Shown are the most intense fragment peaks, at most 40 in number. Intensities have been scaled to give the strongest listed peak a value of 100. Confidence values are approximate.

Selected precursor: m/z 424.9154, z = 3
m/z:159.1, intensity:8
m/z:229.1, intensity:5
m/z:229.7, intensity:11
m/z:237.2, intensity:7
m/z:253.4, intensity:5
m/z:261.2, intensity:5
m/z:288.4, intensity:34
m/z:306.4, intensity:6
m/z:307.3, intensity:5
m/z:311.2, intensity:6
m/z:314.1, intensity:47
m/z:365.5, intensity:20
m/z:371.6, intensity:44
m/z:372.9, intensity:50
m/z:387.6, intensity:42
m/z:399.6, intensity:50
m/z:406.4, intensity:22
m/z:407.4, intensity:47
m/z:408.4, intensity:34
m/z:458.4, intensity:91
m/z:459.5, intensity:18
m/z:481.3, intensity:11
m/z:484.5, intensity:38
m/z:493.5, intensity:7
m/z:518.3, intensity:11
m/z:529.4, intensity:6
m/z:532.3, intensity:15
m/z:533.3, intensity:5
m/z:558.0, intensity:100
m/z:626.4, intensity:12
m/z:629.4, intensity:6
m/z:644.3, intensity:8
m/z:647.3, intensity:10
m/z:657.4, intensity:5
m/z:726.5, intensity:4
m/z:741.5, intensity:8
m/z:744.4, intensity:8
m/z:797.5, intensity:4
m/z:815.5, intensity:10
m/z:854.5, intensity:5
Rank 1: TATLAAPSKTRR - possible
Fragment annotation: 647.3 is y5, 744.4 is y6, 372.9 is y6++, 815.5 is y7, 458.4 is b5, 229.7 is b5++, 529.4 is b6, 626.4 is b7, 314.1 is b7++, 629.4 is y5-H2O, 726.5 is y6-H2O, 797.5 is y7-H2O, 459.5 is b5 isotope

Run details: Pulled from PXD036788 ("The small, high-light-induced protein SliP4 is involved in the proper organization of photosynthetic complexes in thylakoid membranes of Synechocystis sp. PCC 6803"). The sample was prepared from Synechocystis sp. PCC 6803. The protease here was trypsin. Acquisition instrument: LTQ Orbitrap Velos. MS2 resolution: low (0.5 m/z tolerance).